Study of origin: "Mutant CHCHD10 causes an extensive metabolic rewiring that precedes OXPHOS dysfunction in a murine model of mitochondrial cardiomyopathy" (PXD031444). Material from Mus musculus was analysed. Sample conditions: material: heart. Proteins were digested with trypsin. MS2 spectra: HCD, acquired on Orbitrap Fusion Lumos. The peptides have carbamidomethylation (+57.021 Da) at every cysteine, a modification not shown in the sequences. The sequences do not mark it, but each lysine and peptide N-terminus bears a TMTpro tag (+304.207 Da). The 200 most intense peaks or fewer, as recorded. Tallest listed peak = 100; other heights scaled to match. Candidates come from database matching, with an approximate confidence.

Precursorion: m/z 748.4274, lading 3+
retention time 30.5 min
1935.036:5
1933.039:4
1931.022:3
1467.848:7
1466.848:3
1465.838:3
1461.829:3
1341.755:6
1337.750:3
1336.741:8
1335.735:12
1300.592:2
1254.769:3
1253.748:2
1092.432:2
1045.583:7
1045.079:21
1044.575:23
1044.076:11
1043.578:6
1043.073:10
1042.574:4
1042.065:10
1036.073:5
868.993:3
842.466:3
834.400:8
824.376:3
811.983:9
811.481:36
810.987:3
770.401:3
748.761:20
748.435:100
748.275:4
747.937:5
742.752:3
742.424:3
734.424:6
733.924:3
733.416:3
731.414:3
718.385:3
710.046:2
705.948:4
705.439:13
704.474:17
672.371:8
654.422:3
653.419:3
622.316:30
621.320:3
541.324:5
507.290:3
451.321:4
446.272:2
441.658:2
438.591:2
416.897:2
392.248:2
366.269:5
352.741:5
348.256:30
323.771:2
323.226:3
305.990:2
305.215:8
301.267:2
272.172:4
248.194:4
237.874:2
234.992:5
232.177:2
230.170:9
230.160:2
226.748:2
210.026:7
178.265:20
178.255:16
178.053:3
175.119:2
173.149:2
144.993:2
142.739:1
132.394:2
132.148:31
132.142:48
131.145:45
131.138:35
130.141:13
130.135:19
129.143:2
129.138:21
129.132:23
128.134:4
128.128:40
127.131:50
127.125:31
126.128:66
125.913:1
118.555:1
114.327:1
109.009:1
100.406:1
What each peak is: 175.119 y1, 272.172 y2, 704.474 y3, 352.741 y3^2, 705.439 y7^2, 811.481 y9^2, 541.324 y9^3, 868.993 y10^2, 507.290 b1, 622.316 b2, 834.400 b4, 770.401 b8^2, 742.424 prec-18^3, 305.215 cleaved tag, 126.128 reporter, 127.125 reporter, 127.131 reporter, 128.128 reporter, 128.134 reporter, 129.132 reporter, 129.138 reporter, 129.143 reporter, 130.135 reporter, 130.141 reporter, 131.138 reporter, 131.145 reporter, 132.142 reporter, 132.148 reporter, 742.752 prec-18^3+i, 811.983 y9^2+i
Potential peptides:
- W[Oxidation]DPDKTGDKPR [90%]
Mods: oxidation on W1; Calculated mass: 2242.2528 Da; Precursor error: +3.4 ppm; Matched intensity: 54%; Protein's organism: Mus musculus; Stretches of unproven order: P3-D4, K5-D8